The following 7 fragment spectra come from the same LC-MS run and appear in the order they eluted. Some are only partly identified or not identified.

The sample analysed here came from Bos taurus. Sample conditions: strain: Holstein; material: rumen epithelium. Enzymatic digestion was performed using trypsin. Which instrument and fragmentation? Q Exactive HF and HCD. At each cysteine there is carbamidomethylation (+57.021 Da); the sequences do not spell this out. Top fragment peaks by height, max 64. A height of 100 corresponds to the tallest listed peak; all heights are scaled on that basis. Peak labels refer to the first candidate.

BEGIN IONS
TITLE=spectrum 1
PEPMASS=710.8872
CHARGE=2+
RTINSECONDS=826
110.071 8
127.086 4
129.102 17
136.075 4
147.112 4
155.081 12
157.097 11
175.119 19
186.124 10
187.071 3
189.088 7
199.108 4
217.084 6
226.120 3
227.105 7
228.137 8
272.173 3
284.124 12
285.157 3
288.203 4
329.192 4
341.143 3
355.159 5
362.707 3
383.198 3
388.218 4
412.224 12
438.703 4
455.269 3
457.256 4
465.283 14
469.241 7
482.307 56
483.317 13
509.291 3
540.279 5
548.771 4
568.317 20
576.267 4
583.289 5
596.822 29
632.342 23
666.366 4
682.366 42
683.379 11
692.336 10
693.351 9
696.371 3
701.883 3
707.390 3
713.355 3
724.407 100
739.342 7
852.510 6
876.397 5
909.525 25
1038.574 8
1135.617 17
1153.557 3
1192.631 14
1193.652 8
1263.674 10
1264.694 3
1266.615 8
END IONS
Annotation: 175.119 = y1, 272.173 = y2, 329.192 = y3, 457.256 = y4, 724.407 = y7, 362.707 = y7 2+, 852.510 = y8, 909.525 = y9, 455.269 = y9 2+, 1038.574 = y10, 1135.617 = y11, 568.317 = y11 2+, 1192.631 = y12, 596.822 = y12 2+, 1263.674 = y13, 632.342 = y13 2+, 157.097 = b2, 228.137 = b3, 285.157 = b4, 696.371 = b8, 707.390 = y7-NH3, 129.102 = a2, 701.883 = p-NH3 2+, 127.086 = internal-GP-CO, 155.081 = internal-GP, 186.124 = internal-GK, 187.071 = internal-EG, 199.108 = internal-PE-CO, 226.120 = internal-AGP, 227.105 = internal-PE, 284.124 = internal-GPE, 341.143 = internal-GPEG, 355.159 = internal-AGPE
Top candidate: GVAGPEGKPGLQGPR isolated at M+1 (confident)

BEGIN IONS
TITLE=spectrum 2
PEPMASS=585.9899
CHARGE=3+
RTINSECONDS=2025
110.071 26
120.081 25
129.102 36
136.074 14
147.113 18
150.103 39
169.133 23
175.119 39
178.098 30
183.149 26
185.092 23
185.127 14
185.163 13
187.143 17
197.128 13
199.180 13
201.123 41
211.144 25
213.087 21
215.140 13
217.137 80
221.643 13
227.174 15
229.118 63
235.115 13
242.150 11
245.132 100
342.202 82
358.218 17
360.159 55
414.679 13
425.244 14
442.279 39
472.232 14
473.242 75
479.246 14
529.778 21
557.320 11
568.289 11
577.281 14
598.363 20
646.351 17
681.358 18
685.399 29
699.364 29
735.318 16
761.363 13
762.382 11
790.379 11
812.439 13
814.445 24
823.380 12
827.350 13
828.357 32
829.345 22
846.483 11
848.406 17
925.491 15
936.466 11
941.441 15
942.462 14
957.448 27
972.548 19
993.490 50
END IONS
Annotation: 175.119 = y1, 442.279 = y4, 221.643 = y4 2+, 598.363 = y6, 685.399 = y7, 814.445 = y8, 699.364 = b7, 812.439 = b8, 425.244 = y4-NH3, 925.491 = y9-NH3, 681.358 = b7-H2O
Top candidate: KPDSGLTLQESGVPGLR isolated at M+2 (fairly confident)

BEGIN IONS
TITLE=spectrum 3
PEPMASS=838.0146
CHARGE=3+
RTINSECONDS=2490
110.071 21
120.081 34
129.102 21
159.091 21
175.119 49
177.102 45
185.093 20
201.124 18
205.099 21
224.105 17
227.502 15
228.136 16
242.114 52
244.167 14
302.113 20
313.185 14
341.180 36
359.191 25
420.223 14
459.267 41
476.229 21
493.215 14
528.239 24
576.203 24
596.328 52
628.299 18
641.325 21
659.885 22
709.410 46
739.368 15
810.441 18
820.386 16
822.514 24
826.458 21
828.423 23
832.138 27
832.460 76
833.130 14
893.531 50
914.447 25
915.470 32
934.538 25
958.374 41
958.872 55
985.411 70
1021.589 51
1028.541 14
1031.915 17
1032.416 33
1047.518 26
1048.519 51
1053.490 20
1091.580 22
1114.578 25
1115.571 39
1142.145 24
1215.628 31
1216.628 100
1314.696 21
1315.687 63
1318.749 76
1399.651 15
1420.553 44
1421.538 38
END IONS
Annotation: 175.119 = y1, 476.229 = y3, 1420.553 = y11, 958.374 = y15 2+, 1031.915 = y16 2+, 205.099 = b2, 177.102 = a2, 110.071 = imm. H, 120.081 = imm. F, 159.091 = imm. W, 958.872 = y15 2+ isotope, 1032.416 = y16 2+ isotope
Top candidate: GFSGVFPTCHPCHACFGDWDR isolated at M+2 (leaning)

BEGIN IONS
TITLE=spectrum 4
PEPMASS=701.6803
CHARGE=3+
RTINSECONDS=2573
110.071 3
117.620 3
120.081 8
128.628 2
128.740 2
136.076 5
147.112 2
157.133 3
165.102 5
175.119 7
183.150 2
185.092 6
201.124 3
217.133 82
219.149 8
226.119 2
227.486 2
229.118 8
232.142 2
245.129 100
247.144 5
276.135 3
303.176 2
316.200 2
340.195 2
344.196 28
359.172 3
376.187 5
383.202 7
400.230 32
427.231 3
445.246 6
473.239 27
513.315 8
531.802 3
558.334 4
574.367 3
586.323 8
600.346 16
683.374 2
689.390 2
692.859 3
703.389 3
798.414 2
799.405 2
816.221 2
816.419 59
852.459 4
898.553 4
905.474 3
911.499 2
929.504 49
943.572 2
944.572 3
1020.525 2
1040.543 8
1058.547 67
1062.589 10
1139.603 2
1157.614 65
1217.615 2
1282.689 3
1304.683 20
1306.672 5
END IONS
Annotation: 175.119 = y1, 574.367 = y5, 689.390 = y6, 852.459 = y7, 1062.589 = y9, 531.802 = y9 2+, 1282.689 = y11, 276.135 = b2, 120.081 = imm. F, 136.076 = imm. Y
Top candidate: FQAGSGSWGYPIYN(deam)GTLKR (leaning)

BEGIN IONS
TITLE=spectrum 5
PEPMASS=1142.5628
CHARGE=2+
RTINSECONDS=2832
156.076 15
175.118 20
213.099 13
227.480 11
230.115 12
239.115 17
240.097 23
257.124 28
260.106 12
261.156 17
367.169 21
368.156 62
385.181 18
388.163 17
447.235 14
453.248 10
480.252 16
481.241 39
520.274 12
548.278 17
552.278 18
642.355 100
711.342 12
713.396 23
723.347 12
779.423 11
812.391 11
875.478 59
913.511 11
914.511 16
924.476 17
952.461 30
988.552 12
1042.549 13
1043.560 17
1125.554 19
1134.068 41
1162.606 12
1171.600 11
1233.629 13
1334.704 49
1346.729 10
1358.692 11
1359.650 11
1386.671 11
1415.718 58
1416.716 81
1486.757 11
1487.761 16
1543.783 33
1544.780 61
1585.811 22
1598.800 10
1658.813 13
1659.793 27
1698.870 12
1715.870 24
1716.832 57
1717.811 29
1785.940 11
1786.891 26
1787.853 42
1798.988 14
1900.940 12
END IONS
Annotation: 175.118 = y1, 642.355 = y5, 713.396 = y6, 913.511 = y8, 1042.549 = y9, 1171.600 = y10, 1415.718 = y12, 1486.757 = y13, 1543.783 = y14, 1658.813 = y15, 1786.891 = y17, 257.124 = b2, 385.181 = b3, 239.115 = b2-H2O, 240.097 = b2-NH3, 367.169 = b3-H2O, 368.156 = b3-NH3, 480.252 = b4-H2O, 481.241 = b4-NH3, 552.278 = b5-NH3, 723.347 = b7-H2O, 1134.068 = p-NH3 2+, 1416.716 = y12 isotope, 1487.761 = y13 isotope
Top candidate: QQQLAGN(deam)GAPFEESLAPLQER (fairly confident)

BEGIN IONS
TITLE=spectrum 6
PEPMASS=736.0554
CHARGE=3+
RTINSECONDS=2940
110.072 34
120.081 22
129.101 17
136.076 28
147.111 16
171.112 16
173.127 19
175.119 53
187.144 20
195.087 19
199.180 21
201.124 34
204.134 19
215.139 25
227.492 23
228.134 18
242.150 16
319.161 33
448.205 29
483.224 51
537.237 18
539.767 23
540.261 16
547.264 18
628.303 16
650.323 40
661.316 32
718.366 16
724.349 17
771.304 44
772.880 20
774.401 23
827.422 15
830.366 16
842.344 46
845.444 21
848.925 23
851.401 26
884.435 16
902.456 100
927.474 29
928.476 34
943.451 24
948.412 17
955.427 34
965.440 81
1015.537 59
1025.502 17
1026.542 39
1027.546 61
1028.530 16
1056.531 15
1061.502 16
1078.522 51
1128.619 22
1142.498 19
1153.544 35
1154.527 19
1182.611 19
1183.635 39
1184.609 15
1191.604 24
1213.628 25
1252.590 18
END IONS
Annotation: 147.111 = y1, 204.134 = y2, 319.161 = y3, 448.205 = y4, 547.264 = y5, 661.316 = y6, 774.401 = y7, 845.444 = y8, 902.456 = y9, 1015.537 = y10, 1128.619 = y11, 195.087 = b2, 537.237 = b5, 650.323 = b6, 851.401 = b8, 965.440 = b9, 483.224 = b9 2+, 1078.522 = b10, 539.767 = b10 2+, 1191.604 = b11, 129.101 = y1-H2O, 827.422 = y8-H2O, 884.435 = y9-H2O, 948.412 = b9-NH3, 1061.502 = b10-NH3, 171.112 = internal-IG, 173.127 = internal-IS-CO, 201.124 = internal-IS, 228.134 = internal-NI, 242.150 = internal-IGA, 110.072 = imm. H
Top candidate: GHLDNISNNLLIGAINVEN(deam)GK (confident)

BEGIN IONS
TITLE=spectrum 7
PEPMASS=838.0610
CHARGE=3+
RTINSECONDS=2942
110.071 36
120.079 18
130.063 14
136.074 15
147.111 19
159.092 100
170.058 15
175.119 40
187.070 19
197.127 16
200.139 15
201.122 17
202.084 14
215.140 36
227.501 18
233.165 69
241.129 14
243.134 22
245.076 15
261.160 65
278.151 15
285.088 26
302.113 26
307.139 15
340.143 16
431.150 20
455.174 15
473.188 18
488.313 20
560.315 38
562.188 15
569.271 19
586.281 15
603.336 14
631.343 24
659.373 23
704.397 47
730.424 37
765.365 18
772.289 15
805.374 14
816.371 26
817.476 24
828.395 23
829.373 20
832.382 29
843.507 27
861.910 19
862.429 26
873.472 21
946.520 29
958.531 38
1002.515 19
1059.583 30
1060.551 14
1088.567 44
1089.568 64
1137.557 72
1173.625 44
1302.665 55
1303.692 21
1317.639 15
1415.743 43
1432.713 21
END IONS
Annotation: 147.111 = y1, 278.151 = y2, 1137.557 = y10, 569.271 = y10 2+, 805.374 = y14 2+, 861.910 = y15 2+, 302.113 = b2, 431.150 = b3, 562.188 = b4, 829.373 = b14 2+, 772.289 = b6-NH3, 110.071 = imm. H, 136.074 = imm. Y, 159.092 = imm. W
Top candidate: WDEMNILATYHPADKDYGLMK isolated at M+1 (fairly confident)